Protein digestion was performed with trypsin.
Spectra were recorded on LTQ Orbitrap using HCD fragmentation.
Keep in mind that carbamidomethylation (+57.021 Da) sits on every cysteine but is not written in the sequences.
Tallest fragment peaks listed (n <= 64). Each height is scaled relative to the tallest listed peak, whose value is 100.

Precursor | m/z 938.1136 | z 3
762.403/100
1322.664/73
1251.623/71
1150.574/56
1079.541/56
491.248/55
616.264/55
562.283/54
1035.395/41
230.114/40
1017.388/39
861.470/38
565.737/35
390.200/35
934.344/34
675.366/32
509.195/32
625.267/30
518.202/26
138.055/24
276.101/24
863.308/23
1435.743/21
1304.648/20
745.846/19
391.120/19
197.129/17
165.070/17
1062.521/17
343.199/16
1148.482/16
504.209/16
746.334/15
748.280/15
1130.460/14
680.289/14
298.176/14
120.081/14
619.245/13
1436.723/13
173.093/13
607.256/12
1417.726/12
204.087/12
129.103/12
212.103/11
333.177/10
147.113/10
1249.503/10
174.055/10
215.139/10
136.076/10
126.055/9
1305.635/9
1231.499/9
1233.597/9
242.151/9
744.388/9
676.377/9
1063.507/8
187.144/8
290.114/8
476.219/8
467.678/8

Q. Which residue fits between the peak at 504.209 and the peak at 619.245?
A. A gap of 115.036 fits aspartate (D), residue mass 115.027.

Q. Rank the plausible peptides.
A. M(ox)QDLDEDATLTQLATAW(diox)VSLATGGEK
Conf.: 0.90
Other candidates: -

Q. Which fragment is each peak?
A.
129.103: y1-H2O
147.113: y1
173.093: AT internal
187.144: TL-CO internal
197.129: TL-H2O internal
212.103: b2-CH4SO
215.139: TL internal
230.114: TQ internal
242.151: QL internal
276.101: b2
290.114: AW(diox) internal
333.177: y3
343.199: LTQ internal
390.200: y4
476.219: a4
491.248: y5
504.209: b4
562.283: y6
619.245: b5
675.366: y7
744.388: y8-H2O
748.280: b6
762.403: y8
861.470: y9
863.308: b7
934.344: b8
1017.388: b9-H2O
1035.395: b9
1062.521: y10-NH3
1079.541: y10
1130.460: b10-H2O
1148.482: b10
1150.574: y11
1231.499: b11-H2O
1233.597: y12-H2O
1251.623: y12
1304.648: y13-H2O
1305.635: y13-NH3
1322.664: y13
1417.726: y14-H2O
1435.743: y14

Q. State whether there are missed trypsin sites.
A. Missed cleavages: none.

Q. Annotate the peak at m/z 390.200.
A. At m/z 390.200: y4, corresponding to the last 4 residues (GGEK), charge 1+.